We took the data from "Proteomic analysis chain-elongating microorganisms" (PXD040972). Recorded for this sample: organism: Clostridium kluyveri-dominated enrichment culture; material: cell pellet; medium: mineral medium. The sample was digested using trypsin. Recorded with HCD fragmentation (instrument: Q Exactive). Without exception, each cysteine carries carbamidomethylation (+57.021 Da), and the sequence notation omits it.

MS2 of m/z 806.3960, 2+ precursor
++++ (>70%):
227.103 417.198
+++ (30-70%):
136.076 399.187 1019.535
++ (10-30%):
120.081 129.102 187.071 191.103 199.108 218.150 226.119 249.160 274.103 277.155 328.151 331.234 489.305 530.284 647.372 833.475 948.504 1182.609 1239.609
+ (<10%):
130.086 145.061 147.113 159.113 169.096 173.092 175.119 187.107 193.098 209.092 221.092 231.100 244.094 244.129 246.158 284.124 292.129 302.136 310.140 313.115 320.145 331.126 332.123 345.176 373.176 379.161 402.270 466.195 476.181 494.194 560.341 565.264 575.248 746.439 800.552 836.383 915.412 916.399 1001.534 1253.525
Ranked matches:
* VSGEGYADSVSASALAK (high)
Elemental formula: C68H110N18O27
Measured neutral mass: 1610.777 Da
Assigned peaks: 129.102: y1-18, 130.086: y1-17, 136.076: imm(Y), 147.113: y1, 159.113: a2, 169.096: b2-18, 187.107: b2, 218.150: y2, 226.119: b3-18, 244.094: int GEG, 244.129: b3, 274.103: int SGE, 284.124: int DSV-18, 292.129: int GYA, 302.136: int DSV, 331.126: int SGEG, 331.234: y3, 345.176: a4, 373.176: b4, 402.270: y4, 489.305: y5, 560.341: y6, 575.248: b6-18, 647.372: y7, 746.439: y8, 833.475: y9, 948.504: y10, 1001.534: y11-18, 1019.535: y11, 1182.609: y12, 1239.609: y13